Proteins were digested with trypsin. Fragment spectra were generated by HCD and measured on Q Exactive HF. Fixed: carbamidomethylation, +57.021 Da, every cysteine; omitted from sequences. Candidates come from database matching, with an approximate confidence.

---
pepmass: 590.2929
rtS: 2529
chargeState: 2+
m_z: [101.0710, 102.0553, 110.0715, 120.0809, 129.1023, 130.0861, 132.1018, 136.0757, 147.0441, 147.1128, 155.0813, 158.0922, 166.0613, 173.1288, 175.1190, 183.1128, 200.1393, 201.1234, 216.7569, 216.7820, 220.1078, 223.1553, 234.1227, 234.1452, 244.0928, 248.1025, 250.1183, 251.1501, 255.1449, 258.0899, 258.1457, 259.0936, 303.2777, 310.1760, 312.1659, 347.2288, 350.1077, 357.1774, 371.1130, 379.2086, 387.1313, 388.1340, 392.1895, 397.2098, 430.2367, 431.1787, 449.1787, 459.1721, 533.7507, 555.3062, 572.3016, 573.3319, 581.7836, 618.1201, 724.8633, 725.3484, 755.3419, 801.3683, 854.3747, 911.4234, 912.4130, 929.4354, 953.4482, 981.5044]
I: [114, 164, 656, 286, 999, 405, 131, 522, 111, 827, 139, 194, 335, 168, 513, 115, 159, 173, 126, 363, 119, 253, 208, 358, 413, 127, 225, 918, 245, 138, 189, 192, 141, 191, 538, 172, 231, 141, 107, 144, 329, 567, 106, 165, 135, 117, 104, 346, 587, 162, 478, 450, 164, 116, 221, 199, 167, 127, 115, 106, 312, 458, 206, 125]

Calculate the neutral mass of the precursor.
Neutral mass: 1178.571 Da; formula: (m/z − 1.00728) × 2.

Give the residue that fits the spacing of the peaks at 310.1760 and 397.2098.
The spacing comes out at 87.0338. That corresponds to serine (S), residue mass 87.0320.

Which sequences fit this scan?
LHQQFESYK - 0.99

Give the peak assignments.
- 101.0710: immonium Q
- 102.0553: immonium E
- 110.0715: immonium H
- 120.0809: immonium F
- 129.1023: y1-18
- 130.0861: y1-17
- 136.0757: immonium Y
- 147.1128: y1
- 223.1553: a2
- 251.1501: b2
- 310.1760: y2
- 379.2086: b3
- 392.1895: b6(2+)
- 397.2098: y3
- 533.7507: y8(2+)
- 581.7836: precursor-17(2+)
- 911.4234: y7-18
- 912.4130: y7-17
- 929.4354: y7